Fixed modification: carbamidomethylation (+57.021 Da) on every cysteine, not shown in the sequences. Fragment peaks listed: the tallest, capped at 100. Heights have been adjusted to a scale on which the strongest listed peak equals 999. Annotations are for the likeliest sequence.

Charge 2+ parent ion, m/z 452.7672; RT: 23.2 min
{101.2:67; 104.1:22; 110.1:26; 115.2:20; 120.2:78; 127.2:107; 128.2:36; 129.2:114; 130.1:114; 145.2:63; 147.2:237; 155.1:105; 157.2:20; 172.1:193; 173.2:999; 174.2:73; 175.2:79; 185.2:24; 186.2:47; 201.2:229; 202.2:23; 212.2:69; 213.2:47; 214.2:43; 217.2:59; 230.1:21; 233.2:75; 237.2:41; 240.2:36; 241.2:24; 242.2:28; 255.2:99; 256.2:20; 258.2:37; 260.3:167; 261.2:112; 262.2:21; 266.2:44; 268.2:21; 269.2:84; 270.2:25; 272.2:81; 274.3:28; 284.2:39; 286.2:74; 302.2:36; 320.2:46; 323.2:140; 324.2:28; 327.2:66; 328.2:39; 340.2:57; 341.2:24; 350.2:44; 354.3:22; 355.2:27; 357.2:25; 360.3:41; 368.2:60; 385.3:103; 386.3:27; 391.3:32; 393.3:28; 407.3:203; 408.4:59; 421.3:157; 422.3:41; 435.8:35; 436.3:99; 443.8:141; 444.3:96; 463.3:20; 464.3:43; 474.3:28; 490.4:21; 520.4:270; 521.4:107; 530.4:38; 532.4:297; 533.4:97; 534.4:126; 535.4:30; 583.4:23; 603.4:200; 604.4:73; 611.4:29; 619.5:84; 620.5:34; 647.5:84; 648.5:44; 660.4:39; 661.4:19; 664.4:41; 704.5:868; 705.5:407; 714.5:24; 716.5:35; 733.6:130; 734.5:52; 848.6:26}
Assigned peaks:
  120.2 immonium F
  157.2 y1-H2O+
  173.2 a2+
  175.2 y1+
  201.2 b2+
  255.2 y2-NH3+
  272.2 y2+
  274.3 a3+
  284.2 b3-H2O+
  302.2 b3+
  385.3 y3+
  386.3 y3+ isotope
  443.8 p-H2O++
  520.4 b5+
  521.4 b5+ isotope
  532.4 y4+
  533.4 y4+ isotope
  603.4 y5+
  604.4 y5+ isotope
  704.5 y6+
  705.5 y6+ isotope
Peptide call: TVTAFLPR
Estimated probability: 95%
Chemical formula: C42H69N11O11
Source protein: Small ribosomal subunit protein uS12 (rps12, A9A466)
Location: 81-88
Taxon: Nitrosopumilus maritimus
Neutral mass: 903.520 Da

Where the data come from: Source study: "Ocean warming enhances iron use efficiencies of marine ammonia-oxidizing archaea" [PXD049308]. Species sampled: Nitrosopumilus maritimus SCM1. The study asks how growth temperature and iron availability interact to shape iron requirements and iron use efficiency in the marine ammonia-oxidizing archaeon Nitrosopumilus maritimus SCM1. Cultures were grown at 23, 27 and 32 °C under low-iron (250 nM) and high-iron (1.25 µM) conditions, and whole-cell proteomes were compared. Recorded for this sample: strain: SCM1; material: whole cells; medium: trace metal clean medium with 1 mM ammonia. Protein cleavage by trypsin. The experiment used Orbitrap Fusion as its mass spectrometer. MS2 resolution: low (0.5 m/z tolerance).